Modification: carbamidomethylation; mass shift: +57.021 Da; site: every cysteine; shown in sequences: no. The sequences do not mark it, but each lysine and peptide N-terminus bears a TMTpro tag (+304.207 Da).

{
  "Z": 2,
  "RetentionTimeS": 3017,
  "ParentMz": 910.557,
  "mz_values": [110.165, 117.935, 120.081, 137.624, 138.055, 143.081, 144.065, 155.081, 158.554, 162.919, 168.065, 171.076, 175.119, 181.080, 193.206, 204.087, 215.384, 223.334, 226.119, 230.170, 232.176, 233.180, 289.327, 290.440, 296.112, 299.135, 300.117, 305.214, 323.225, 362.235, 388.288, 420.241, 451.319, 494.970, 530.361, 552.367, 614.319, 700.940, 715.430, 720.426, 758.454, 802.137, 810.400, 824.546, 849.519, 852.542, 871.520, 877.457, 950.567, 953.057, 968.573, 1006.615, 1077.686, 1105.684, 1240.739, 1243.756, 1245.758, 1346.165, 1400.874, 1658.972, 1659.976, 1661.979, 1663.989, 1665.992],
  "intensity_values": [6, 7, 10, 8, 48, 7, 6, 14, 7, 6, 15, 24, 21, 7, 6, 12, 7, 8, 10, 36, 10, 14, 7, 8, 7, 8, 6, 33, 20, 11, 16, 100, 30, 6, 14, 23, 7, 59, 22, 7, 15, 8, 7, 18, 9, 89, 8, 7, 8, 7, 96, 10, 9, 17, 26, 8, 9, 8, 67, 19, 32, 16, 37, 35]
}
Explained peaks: 451.319 -> y1, 552.367 -> y2, 715.430 -> y3, 871.520 -> y5, 968.573 -> y6, 1400.874 -> y7, 700.940 -> y7++, 420.241 -> b1, 852.542 -> b2, 1006.615 -> b4, 1105.684 -> b5, 950.567 -> y6-H2O, 824.546 -> a2, 1077.686 -> a5, 155.081 -> int(PG), 530.361 -> int(KP), 305.214 -> tag ion
Sequence: N(+0.98)KPGVYTK (0.99)
Explained intensity: 50%; Cleavages seen: 7 of 7; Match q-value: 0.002; Observed mass: 1819.099 Da; Order taken from the database: none

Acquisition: Species sampled: Homo sapiens. The peptides result from digestion with trypsin. Setup: Orbitrap Exploris 480, HCD.